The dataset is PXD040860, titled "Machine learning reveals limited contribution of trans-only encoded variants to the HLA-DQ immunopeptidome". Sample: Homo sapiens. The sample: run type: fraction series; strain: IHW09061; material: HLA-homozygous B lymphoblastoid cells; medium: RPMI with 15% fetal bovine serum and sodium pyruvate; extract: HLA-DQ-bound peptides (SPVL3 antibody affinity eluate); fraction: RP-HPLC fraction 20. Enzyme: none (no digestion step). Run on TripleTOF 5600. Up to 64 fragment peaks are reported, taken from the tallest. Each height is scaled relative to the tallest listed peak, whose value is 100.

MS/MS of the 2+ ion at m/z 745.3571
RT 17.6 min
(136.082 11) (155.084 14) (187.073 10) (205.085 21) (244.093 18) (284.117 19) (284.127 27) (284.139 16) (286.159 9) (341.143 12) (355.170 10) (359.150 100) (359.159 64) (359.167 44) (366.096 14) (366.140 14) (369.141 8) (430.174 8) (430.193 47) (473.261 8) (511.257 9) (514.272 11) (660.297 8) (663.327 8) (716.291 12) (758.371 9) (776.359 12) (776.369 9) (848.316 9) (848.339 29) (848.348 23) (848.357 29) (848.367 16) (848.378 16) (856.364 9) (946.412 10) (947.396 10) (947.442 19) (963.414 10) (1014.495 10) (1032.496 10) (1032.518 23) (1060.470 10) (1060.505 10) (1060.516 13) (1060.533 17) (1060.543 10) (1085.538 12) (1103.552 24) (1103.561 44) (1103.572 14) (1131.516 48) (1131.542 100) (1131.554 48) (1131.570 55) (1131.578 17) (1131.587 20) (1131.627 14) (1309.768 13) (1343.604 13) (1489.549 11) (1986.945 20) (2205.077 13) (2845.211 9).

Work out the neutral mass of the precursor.
1488.700 Da, which is the difference m/z − 1.00728 multiplied by 2.

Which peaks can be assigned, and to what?
y2 +EG = 205.085; y4 +PG = 359.159; y5 +A = 430.193; y10 = 1032.496; b2 +ER = 286.159; b7 = 848.357; b8 +V = 947.442; b9 +L = 1060.505; b10 +A = 1131.542; y2-18 = 187.073; y3-18 = 244.093; y4-18 = 341.143; y10-18 = 1014.495; y13-17 = 1343.604; b6-17 = 716.291; a9 = 1032.518; a10 = 1103.552; internal PGE = 284.127

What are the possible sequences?
1) ERDGFQDVLAPGEG (confidence 99%)

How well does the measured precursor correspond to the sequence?
The calculated m/z comes out at 745.3495, for an error of +10.2 ppm.

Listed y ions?
y2, y4, y5 and y10.

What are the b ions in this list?
b2, b7, b8, b9 and b10.

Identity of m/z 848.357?
m/z 848.357: b7, the first 7 residues (ERDGFQD), charge 1+.